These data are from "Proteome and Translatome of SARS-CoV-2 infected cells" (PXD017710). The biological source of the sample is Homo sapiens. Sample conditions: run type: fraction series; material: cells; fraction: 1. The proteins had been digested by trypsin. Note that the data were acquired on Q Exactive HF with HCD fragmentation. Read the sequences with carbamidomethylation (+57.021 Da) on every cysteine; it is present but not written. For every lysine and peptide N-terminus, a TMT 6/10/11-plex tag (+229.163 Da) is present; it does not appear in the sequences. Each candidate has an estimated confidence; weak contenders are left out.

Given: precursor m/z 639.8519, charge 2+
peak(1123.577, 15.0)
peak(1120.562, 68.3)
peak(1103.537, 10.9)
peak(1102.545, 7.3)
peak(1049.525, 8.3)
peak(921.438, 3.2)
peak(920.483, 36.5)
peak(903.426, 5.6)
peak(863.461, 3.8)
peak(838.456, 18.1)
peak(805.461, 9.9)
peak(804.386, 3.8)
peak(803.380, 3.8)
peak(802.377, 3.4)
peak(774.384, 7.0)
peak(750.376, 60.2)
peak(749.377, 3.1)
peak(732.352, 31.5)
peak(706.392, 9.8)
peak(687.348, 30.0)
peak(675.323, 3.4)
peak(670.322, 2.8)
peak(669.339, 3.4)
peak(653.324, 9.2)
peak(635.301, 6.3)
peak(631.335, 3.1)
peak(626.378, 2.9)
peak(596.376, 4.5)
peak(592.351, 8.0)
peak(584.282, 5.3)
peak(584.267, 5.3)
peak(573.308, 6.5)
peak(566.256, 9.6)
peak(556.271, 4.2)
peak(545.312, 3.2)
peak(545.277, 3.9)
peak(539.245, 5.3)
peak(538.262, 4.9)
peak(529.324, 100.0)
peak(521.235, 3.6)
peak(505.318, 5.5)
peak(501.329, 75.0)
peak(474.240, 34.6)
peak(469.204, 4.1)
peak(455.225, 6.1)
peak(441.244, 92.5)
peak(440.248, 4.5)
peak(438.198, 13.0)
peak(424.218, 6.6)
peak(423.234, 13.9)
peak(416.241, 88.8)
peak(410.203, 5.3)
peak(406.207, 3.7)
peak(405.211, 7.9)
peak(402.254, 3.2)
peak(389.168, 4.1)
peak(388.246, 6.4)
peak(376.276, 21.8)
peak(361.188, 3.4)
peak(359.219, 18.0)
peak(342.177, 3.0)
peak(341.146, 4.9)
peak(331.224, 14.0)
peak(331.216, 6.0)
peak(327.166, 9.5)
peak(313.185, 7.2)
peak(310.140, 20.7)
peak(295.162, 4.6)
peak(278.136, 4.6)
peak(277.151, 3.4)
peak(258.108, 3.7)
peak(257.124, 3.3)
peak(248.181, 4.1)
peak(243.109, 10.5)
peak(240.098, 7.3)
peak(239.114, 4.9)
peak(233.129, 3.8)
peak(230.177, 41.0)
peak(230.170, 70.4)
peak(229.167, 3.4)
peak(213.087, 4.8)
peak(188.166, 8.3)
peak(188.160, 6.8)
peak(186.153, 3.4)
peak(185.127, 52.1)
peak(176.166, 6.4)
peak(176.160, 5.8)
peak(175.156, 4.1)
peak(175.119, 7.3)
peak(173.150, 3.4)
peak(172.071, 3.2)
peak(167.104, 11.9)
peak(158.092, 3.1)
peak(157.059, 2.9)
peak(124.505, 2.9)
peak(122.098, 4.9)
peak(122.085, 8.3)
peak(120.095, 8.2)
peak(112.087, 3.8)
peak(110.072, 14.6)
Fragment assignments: intact tag at 230.170, a1 at 331.216, y1 at 376.276, b2 at 474.240, y2 at 505.318, a3 at 545.312, b3 at 573.308, y3 at 592.351, prec-NH3(2+) at 631.335, b4-H2O at 669.339, b4-NH3 at 670.322, b4 at 687.348, y4 at 706.392, b5 at 774.384, y5 at 805.461, b6 at 903.426, y6 at 920.483
Top candidate: EDVNSEK
P(correct): 0.99
Elemental formula: C48[13C]8H93N11[15N]2O20
Monoisotopic mass: 1277.6869 Da
Precursor mass error: +1.8 ppm
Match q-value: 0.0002
Protein match: Doublecortin domain-containing protein 2 (DCDC2, Q9UHG0)
Residues: 281-287